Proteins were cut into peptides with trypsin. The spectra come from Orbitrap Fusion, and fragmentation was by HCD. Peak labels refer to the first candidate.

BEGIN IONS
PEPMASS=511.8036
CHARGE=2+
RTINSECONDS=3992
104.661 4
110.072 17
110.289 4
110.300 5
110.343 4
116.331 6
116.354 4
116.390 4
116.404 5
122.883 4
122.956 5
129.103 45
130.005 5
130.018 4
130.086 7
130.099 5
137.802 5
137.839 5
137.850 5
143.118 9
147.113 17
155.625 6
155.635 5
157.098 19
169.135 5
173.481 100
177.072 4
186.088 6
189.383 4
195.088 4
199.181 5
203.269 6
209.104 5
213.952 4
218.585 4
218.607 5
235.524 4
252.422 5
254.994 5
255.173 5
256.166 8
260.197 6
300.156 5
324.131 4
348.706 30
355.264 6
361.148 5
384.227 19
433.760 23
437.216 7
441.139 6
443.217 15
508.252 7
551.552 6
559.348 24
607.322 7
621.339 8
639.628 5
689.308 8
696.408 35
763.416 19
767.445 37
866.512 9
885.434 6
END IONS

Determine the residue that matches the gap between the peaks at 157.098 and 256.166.
The match is valine (V): gap 99.068, residue mass 99.068.

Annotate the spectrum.
y1 at 147.11, y2 at 260.20, y5 at 559.35, y6 at 696.41, y6 2+ at 348.71, y7 at 767.45, y7 2+ at 384.23, y8 at 866.51, y8 2+ at 433.76, b2 at 157.10, b3 at 256.17, b8 at 763.42, y1-NH3 at 130.09, a2 at 129.10, int HG at 195.09, int AH at 209.10, int GEL at 300.16, int HGE at 324.13, int HGEL at 437.22, immonium H at 110.07

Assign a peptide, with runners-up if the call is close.
GVVAHGELLK (confidence 0.99)

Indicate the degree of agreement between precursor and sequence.
With a calculated m/z of 511.8033, the error comes to +0.6 ppm.

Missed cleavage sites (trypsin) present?
None.